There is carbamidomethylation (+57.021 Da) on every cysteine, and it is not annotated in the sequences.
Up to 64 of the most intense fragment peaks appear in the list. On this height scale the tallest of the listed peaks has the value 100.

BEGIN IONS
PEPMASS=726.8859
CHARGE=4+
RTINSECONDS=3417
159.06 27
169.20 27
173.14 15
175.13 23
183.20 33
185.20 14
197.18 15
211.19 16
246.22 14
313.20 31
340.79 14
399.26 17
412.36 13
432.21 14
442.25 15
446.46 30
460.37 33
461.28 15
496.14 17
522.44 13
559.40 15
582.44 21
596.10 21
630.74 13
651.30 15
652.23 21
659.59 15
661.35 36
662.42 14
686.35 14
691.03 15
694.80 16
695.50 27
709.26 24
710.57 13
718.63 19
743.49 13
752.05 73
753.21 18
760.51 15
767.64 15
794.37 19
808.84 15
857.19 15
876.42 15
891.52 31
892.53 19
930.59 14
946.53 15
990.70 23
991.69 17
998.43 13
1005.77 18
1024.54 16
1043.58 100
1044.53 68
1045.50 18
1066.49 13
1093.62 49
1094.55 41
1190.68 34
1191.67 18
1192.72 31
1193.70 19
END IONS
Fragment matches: 175.13 (y1+ +R), 246.22 (y2+ +A), 432.21 (y4+ +GE), 661.35 (y7+ +GTA), 760.51 (y8+ +V), 946.53 (y10+ +GE), 1043.58 (y11+ +P), 522.44 (y11++), 1190.68 (y12+ +F), 752.05 (y15++ +PSK), 857.19 (y17++ +PL), 399.26 (b4+), 767.64 (b7+ +IVR), 1093.62 (b10+ +NPD), 1192.72 (b11+ +V), 185.20 (b2-H2O+), 662.42 (y7+ isotope), 1044.53 (y11+ isotope), 1094.55 (b10+ isotope), 1191.67 (y12+ isotope), 1193.70 (b11+ isotope)
Proposed peptide: DSPVIVRNPDVPLPSKFPGEVGTAGEAR
Assignment confidence: 99%
Other possibilities: -
PTMs: none | Chemical formula: C128H206N36O41 | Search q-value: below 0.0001 | Organism: Mus musculus | Measured neutral mass: 2903.514 Da | Order taken from the database: D1-V4, I5-R7, N8-D10, P12-L13, P14-K16, G19-E20, G22-A24, G25-E26

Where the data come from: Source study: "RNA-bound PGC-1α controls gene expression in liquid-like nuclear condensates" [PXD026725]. The analysed material came from Mus musculus. Digestion protease: trypsin. MS2 resolution: low (0.5 m/z tolerance).